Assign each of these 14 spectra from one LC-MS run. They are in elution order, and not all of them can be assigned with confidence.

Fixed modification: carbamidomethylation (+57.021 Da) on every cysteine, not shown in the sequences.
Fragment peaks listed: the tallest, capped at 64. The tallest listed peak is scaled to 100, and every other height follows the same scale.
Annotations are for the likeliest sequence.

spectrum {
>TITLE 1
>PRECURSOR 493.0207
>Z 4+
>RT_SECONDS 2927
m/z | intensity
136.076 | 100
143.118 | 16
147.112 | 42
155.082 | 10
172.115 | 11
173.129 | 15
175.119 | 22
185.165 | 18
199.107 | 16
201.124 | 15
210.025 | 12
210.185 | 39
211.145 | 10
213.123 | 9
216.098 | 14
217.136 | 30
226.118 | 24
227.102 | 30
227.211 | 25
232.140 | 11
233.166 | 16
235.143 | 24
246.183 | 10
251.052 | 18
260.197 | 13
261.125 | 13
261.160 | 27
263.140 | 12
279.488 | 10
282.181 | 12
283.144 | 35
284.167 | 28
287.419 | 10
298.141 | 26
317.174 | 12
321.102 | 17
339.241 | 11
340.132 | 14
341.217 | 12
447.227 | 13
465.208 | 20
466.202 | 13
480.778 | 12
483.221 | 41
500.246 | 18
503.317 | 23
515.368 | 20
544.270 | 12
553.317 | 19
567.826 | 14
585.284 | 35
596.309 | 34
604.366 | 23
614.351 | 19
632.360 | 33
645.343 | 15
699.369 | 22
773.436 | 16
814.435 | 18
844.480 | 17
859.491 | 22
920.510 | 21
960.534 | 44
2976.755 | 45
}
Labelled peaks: y1 147.112 | y2 260.197 | internal PEA 298.141 | b8-NH3^2 447.227 | b4-NH3 483.221 | b4 500.246 | y4 503.317 | b5-NH3 596.309 | y5 632.360 | y7 859.491 | y8 960.534
Candidate: QNKELPEAVTNLEDKLK (99%)
Calculated monoisotopic mass: 1968.0528 Da
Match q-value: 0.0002
Species: Candida albicans
Neutral mass: 1968.054 Da

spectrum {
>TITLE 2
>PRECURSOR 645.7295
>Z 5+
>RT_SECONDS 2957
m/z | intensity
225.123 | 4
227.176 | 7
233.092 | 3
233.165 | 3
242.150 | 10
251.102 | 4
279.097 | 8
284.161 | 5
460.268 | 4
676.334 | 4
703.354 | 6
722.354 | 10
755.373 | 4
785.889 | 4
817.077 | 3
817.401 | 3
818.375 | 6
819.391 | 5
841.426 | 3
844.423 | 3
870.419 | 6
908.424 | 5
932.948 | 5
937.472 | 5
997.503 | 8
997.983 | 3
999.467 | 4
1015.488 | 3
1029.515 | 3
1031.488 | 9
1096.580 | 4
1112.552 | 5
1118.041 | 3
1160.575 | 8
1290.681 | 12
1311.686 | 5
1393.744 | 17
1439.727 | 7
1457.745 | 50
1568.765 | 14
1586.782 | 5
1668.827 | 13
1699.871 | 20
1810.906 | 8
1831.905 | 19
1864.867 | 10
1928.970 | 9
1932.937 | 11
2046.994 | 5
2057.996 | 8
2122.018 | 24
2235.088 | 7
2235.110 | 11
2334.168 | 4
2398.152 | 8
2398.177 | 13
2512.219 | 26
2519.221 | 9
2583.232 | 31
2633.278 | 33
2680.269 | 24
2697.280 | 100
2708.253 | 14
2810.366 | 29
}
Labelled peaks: b2 227.176 | y8 722.354 | y9 908.424 | y16^2 932.948 | y24^3 937.472 | y19^2 1118.041 | y12-H2O 1311.686 | y16 1864.867 | y17-CH4SO 1928.970 | y18 2122.018 | y19 2235.088 | y20-CH4SO 2334.168 | y20 2398.152 | y21 2512.219 | y22 2583.232 | y23-CH4SO 2633.278 | y23-NH3 2680.269 | y23 2697.280 | y24 2810.366
Candidate: LISTINANYIEKYEENRKHWGGGIM(+15.99)GSK (90%)
Calculated monoisotopic mass: 3223.6084 Da
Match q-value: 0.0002
Species: Candida albicans
Neutral mass: 3223.611 Da
Looks chimeric with: YDAANNTYVEEAKLEGHTDWVR (4+), giving b2 279.097 | y3 460.268 | y7 870.419 | y8 999.467 | y9 1112.552 | y14 1668.827 | y15 1831.905 | y16 1932.937 | y17 2046.994

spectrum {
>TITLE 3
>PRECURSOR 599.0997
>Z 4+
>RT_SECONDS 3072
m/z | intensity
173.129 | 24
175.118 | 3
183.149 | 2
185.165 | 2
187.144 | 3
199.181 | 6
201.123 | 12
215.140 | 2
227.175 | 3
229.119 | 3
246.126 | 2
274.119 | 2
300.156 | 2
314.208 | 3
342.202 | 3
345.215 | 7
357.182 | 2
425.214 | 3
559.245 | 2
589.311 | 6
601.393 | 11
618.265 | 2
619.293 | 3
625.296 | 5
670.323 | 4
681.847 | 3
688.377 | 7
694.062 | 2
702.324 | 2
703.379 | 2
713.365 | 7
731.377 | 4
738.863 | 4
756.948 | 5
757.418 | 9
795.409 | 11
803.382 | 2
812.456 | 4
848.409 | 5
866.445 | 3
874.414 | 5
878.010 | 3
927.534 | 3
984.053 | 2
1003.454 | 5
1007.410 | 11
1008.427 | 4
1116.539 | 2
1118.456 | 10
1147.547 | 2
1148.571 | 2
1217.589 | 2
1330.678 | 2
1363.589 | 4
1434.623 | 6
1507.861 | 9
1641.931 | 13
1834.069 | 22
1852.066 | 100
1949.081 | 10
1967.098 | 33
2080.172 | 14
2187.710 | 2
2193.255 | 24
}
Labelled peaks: a2 173.129 | internal IL-CO 199.181 | b2 201.123 | internal IL 227.175 | internal LD 229.119 | b3 314.208 | internal LLD 342.202 | y3 345.215 | y18^3 694.062 | y13^2 756.948 | y14-H2O^2 812.456 | y15^2 878.010 | y17^2 984.053 | y14 1641.931 | y16-H2O 1834.069 | y16 1852.066 | y17-H2O 1949.081 | y17 1967.098 | y18 2080.172 | y19 2193.255
Candidate: SILLDPLEKAREELANKKPTK (90%)
Calculated monoisotopic mass: 2392.3690 Da
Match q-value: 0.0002
Species: Candida albicans
Neutral mass: 2392.370 Da

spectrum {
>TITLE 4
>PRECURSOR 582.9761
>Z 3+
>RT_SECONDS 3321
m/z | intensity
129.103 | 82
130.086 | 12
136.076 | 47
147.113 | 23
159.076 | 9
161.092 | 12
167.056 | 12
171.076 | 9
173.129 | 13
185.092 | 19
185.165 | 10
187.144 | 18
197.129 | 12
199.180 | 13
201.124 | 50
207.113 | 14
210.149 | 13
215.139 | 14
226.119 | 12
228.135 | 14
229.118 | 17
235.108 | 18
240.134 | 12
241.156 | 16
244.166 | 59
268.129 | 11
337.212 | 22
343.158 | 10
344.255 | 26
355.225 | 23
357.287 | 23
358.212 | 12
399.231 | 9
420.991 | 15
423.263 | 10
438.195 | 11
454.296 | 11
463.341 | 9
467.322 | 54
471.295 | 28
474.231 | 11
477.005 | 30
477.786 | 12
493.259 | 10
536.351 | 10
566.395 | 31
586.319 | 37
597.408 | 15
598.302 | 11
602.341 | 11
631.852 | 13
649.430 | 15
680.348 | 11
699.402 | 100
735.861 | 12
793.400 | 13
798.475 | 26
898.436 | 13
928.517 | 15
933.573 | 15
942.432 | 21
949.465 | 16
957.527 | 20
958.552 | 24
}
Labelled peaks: y1-H2O 129.103 | y1-NH3 130.086 | y1 147.113 | a2 161.092 | b2-H2O 171.076 | y2 244.166 | y3 358.212 | y4 471.295 | y5 586.319 | y6 699.402 | y7 798.475 | b9 949.465
Candidate: STTTTITNEVIDLNPK (90%)
Calculated monoisotopic mass: 1745.9047 Da
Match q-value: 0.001
Species: Candida albicans
Neutral mass: 1745.906 Da

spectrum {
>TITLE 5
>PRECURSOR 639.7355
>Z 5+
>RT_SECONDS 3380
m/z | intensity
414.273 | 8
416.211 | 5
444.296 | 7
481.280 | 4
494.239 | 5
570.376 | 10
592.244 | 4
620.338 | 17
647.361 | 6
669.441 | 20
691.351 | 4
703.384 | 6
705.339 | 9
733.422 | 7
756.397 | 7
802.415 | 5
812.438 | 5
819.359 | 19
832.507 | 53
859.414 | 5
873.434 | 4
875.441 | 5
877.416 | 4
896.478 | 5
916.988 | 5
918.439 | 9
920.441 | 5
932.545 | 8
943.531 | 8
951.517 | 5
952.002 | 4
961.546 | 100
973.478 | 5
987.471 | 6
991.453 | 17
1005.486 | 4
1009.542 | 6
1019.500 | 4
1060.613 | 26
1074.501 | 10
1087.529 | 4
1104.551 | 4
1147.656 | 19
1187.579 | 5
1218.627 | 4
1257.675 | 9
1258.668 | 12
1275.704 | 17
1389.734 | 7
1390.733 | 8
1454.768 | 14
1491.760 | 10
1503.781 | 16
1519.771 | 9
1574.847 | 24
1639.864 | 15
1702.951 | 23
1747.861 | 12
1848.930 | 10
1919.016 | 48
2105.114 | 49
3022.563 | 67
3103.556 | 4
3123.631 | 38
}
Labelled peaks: y4 414.273 | internal SEKA 416.211 | y8^2 481.280 | y5 570.376 | y6 669.441 | y7 832.507 | b10-H2O 859.414 | b10 877.416 | y8-H2O 943.531 | y17-NH3^2 951.517 | y8 961.546 | b11 991.453 | y18^2 1009.542 | y9 1060.613 | y10 1147.656 | y11-H2O 1257.675 | y11-NH3 1258.668 | y11 1275.704 | y12 1390.733 | y14 1574.847 | y15 1702.951 | y17 1919.016 | y19 2105.114 | y29 3022.563 | y30 3123.631
Candidate: ATDGGPHGAINVSVSEKAIDQSVEYVRPLGK (99%)
Calculated monoisotopic mass: 3193.6368 Da
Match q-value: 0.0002
Neutral mass: 3193.641 Da

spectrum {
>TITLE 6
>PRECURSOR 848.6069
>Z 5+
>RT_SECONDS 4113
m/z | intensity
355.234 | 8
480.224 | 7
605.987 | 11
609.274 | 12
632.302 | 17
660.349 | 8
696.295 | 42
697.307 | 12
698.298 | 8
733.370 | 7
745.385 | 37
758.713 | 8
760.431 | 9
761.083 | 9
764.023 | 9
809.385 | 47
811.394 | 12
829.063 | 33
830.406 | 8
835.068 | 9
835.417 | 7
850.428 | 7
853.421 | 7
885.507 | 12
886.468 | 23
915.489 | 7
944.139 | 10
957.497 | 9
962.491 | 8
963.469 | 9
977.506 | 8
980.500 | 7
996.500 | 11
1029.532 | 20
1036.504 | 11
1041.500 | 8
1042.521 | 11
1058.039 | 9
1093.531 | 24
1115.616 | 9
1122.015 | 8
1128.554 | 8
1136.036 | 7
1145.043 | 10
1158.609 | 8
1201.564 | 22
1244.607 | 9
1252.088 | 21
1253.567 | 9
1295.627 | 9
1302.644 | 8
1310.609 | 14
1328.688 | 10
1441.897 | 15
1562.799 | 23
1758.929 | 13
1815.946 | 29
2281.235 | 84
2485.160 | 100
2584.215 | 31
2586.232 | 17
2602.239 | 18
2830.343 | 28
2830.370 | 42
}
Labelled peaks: y4 480.224 | y5 609.274 | y6-CH4SO 632.302 | y6 696.295 | b6-H2O 697.307 | b6-NH3 698.298 | y7-CH4SO 745.385 | y7 809.385 | b21^3 835.068 | y9-CH4SO 915.489 | b24^3 944.139 | y11-CH4SO 1029.532 | y10 1036.504 | y11 1093.531 | b19-H2O^2 1136.036 | b19^2 1145.043 | b20^2 1201.564 | b21^2 1252.088 | y12 1253.567 | b21-H2O 2485.160 | b22-H2O 2584.215 | b22 2602.239 | b24 2830.343
Candidate: NKIDEDQEMRRDEILNDSSLTVLDVGCGGGILSESM(+15.99)AR (90%)
Calculated monoisotopic mass: 4237.9890 Da
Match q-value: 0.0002
Species: Candida albicans
Neutral mass: 4237.998 Da

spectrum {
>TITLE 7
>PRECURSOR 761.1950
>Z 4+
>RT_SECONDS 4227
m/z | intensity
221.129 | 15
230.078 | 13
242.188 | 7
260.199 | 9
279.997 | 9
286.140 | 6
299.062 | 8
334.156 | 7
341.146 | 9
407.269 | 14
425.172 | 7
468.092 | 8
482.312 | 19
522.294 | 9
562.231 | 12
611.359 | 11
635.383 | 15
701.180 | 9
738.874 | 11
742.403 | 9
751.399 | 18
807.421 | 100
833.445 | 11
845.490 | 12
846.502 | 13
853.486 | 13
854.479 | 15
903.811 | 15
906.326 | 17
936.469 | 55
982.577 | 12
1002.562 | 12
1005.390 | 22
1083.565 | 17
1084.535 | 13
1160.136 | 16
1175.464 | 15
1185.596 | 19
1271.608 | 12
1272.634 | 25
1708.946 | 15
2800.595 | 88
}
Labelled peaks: b2 242.188 | internal DLG 286.140 | internal PQD 341.146 | y4 482.312 | y5 611.359 | y14^2 846.502 | y7 853.486 | y24 2800.595
Candidate: LKPQDLGIDKIENKLEILKIEEPPIR (60%)
Neutral mass: 3040.751 Da

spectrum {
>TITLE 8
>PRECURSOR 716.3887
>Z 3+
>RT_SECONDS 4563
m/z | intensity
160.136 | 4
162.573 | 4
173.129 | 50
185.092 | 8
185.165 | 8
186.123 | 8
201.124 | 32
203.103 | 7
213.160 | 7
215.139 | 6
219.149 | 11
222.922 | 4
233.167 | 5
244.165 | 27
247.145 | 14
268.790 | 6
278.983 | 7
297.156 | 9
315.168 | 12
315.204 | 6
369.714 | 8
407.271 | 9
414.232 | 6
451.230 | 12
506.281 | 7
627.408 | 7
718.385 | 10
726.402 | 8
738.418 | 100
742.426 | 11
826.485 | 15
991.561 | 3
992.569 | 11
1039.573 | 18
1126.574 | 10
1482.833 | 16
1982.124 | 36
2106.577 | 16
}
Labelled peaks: a2 173.129 | internal PS 185.092 | b2 201.124 | internal TT 203.103 | internal IT 215.139 | y6^2 369.714 | y3 407.271 | b7 718.385 | y6 738.418 | y9 1039.573
Candidate: SIITTTTTTSTSTIPSFFLK (90%)
Calculated monoisotopic mass: 2146.1409 Da
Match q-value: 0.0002
Species: Candida albicans
Neutral mass: 2146.144 Da

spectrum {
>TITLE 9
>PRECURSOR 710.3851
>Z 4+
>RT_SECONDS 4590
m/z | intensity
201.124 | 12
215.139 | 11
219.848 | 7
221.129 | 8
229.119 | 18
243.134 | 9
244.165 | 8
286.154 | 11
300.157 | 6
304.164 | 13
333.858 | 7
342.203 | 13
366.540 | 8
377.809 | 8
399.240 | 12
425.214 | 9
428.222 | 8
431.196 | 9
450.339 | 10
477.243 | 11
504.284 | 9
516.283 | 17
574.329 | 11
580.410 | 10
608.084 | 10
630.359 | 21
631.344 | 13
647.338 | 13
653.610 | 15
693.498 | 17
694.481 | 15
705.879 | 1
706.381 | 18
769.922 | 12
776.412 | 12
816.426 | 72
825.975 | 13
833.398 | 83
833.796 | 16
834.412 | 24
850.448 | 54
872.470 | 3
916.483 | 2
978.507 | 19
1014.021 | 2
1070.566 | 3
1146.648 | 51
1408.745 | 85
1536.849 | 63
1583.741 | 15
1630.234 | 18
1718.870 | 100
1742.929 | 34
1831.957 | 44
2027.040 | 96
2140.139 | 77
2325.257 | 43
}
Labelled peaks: a2 201.124 | b2 229.119 | internal DLA 300.157 | b3 342.203 | internal DFIK 504.284 | y12^2 631.344 | precursor-H2O^4 705.879 | y18^2 1014.021 | y19^2 1070.566 | y11 1146.648 | y13 1408.745 | y14 1536.849 | y18 2027.040 | y19 2140.139 | y21 2325.257
Candidate: IDLATGKIDDFIKFDTGRLVMVTGGR (90%)
Calculated monoisotopic mass: 2837.5109 Da
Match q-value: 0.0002
Neutral mass: 2837.511 Da

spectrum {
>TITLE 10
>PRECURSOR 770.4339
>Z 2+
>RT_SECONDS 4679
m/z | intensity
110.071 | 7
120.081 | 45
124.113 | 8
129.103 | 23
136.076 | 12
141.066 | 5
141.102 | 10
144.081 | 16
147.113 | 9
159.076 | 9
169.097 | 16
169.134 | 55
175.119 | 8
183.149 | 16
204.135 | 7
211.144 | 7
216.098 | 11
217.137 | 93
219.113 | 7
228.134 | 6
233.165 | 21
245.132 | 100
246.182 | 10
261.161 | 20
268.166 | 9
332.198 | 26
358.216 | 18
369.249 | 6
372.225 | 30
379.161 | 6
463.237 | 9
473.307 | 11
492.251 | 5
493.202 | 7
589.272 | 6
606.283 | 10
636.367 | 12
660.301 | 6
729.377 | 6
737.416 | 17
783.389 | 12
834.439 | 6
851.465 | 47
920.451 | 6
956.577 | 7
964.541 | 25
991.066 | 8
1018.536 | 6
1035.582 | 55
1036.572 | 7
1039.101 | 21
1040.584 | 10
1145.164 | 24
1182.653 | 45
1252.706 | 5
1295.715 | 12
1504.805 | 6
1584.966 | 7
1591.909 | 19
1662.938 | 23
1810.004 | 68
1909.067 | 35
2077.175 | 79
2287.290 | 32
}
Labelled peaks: imm(F) 120.081 | y1-H2O 129.103 | imm(Y) 136.076 | y1 147.113 | internal NT 216.098 | a2 217.137 | internal FA 219.113 | internal LN 228.134 | internal LF-CO 233.165 | b2 245.132 | y2 246.182 | internal LF 261.161 | internal LFA 332.198 | b3 358.216 | internal NTY 379.161 | internal MLFA 463.237 | y4 473.307 | internal NTYN 493.202 | y5 636.367 | y6 737.416 | y7-NH3 834.439 | y7 851.465 | y8 964.541 | y9 1035.582 | y10 1182.653 | y11 1295.715
Candidate: IMLFALNTYNIVK (99%)
Calculated monoisotopic mass: 1538.8531 Da
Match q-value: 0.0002
Species: Candida albicans
Neutral mass: 1538.853 Da
Looks chimeric with: GEQGSSQLPLPAVFAAPVRPDLVHSVFVR (4+), giving y1 175.119 | y14 1591.909 | y15 1662.938 | y16 1810.004 | y17 1909.067 | y19 2077.175 | y21 2287.290

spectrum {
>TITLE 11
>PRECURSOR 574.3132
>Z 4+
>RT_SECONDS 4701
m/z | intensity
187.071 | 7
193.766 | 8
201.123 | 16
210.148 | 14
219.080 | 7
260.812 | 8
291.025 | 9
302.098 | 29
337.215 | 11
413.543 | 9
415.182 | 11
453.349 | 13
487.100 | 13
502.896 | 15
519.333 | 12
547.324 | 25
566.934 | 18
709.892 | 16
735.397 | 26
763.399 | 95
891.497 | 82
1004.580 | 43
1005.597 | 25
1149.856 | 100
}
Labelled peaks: internal GE 187.071 | internal VT 201.123 | internal GED 302.098 | internal DIGE 415.182 | y4 519.333 | b5 547.324 | b7 763.399 | y8 891.497 | y9 1004.580
Candidate: KITGFTDIGEDILGVTDIMKK (90%)
Calculated monoisotopic mass: 2293.2239 Da
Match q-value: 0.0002
Species: Candida albicans
Neutral mass: 2293.224 Da

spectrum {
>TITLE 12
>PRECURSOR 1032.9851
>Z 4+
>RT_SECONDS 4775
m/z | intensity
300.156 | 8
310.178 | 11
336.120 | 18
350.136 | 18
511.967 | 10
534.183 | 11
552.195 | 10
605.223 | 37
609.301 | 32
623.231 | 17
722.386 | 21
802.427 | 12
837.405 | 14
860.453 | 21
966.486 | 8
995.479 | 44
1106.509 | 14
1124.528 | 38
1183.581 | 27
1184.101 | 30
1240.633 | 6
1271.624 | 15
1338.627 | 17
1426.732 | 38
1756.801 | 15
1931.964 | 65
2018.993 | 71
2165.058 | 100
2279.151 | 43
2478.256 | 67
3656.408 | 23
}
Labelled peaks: b3 300.156 | y2 310.178 | internal AYD 350.136 | y5 609.301 | y6 722.386 | y7 837.405 | y9 995.479 | y10-H2O 1106.509 | y10 1124.528 | y12 1338.627 | y20 2165.058
Candidate: DIAGQGFIVACPSSYHNFVGPEPLAYDVEGTDIGNQYK (60%)
Neutral mass: 4127.911 Da

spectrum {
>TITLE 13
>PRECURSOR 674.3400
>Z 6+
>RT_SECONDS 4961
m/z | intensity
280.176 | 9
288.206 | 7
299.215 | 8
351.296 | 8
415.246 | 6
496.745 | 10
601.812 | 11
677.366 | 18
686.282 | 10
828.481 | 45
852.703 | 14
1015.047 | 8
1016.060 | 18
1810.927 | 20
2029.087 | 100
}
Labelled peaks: b6 686.282 | y8 828.481 | y19^2 1015.047 | y19 2029.087
Candidate: WSPEDAIEEQVTAWEGAIPDTFGHHAKPIPGSVELVK (60%)
Neutral mass: 4039.996 Da

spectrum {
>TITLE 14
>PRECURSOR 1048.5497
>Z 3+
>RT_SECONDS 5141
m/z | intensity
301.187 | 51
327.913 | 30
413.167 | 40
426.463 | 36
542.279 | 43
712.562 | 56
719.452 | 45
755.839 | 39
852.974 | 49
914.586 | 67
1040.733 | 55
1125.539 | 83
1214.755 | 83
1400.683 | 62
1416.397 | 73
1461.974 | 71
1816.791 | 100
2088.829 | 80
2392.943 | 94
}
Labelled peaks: y3 301.187 | b9 1125.539 | y12 1214.755 | b15 1816.791
Candidate: (-17.03)-QQPFRVEEQGWGEFDIPIAVHILGIPGK (60%)
Neutral mass: 3142.627 Da

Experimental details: Sample species: Candida albicans. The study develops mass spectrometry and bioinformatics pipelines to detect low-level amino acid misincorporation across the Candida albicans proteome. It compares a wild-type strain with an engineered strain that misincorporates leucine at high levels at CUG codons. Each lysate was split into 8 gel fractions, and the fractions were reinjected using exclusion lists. The sample: strain: T0; genotype: wild type; material: cells; medium: YPD; time: exponential phase (OD 1.0-1.5). The digesting enzyme was trypsin. Mass spectrometer: Q Exactive.